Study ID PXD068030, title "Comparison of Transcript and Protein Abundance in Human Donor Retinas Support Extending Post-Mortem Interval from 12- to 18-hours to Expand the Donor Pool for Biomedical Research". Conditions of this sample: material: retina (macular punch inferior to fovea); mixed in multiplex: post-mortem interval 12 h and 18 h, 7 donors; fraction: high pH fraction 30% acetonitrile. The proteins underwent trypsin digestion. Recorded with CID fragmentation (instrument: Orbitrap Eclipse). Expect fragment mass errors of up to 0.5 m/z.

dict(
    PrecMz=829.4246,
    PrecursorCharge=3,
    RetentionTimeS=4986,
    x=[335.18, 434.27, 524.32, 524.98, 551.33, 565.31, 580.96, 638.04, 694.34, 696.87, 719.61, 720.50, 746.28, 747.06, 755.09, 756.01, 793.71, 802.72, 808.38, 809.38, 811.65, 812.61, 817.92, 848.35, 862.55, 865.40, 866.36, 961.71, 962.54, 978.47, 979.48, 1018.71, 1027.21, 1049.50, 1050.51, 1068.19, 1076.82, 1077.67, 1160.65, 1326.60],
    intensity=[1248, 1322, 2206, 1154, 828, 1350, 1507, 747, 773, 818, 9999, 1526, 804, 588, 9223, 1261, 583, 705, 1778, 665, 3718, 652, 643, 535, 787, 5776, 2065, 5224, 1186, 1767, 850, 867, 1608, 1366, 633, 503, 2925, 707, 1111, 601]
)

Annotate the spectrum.
  335.18 y2
  434.27 y3
  565.31 y4
  694.34 y5
  808.38 y6
  865.40 y7
  978.47 y8
  1049.50 y9
  1326.60 y11
  551.33 b2
  862.55 b5
  524.32 b7++
  1160.65 b8
  580.96 b8++
  638.04 b9++
  719.61 b10++
  755.09 b11++
  811.65 b12++
  961.71 b15++
  1027.21 b16++
  1076.82 b17++
  848.35 y7-NH3
  802.72 b12-H2O++
  809.38 y6 M+1
  866.36 y7 M+1
  979.48 y8 M+1
  1050.51 y9 M+1

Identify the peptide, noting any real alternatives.
[+304.2071]-M[+15.9949]VPTINAINYALGNEMVC[+57.0215]R
Reliability: 99%

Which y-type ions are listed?
y2, y3, y4, y5, y6, y7, y8, y9 and y11.

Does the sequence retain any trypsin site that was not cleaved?
No missed sites.

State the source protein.
RPE-retinal G protein-coupled receptor (RGR, P47804), residues 256 to 274.